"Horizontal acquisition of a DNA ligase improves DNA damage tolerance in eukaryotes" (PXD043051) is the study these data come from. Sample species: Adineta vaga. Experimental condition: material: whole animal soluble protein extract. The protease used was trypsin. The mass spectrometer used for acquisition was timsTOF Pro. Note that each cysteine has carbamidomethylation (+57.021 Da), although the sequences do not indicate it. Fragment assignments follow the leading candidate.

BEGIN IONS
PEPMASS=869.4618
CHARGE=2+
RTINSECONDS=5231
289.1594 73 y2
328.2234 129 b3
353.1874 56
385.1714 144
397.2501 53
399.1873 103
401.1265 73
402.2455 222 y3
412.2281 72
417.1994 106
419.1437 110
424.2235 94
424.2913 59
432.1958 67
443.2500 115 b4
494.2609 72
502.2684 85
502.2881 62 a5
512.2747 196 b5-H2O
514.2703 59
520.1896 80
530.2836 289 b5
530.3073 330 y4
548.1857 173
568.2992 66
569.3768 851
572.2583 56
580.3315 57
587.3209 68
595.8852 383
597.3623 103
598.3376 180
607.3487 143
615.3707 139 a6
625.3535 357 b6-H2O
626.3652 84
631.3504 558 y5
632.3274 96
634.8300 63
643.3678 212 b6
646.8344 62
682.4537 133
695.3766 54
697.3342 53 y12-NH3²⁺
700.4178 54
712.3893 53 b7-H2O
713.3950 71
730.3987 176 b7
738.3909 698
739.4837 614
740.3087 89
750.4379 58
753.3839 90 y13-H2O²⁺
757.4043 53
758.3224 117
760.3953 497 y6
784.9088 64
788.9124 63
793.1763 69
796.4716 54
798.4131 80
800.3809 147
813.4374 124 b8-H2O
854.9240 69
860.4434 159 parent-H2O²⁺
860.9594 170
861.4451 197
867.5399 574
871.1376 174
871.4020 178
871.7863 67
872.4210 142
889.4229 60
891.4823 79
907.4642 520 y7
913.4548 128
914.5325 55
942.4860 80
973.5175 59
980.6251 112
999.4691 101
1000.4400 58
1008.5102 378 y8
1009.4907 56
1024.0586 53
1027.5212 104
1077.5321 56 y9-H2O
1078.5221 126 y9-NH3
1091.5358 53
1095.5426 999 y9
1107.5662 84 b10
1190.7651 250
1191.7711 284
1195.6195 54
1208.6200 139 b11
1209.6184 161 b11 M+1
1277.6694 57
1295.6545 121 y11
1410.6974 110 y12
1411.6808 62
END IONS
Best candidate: TLLDSLSTFETQLNR
Confidence: very strong
Formula: C75H124N20O27 | Monoisotopic mass: 1736.8945 Da | Mass error: +8.4 ppm | Matched intensity: 41% | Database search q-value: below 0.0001 | Observed mass: 1736.909 Da | Order not fixed by the main ion series: T1-L3, N14-R15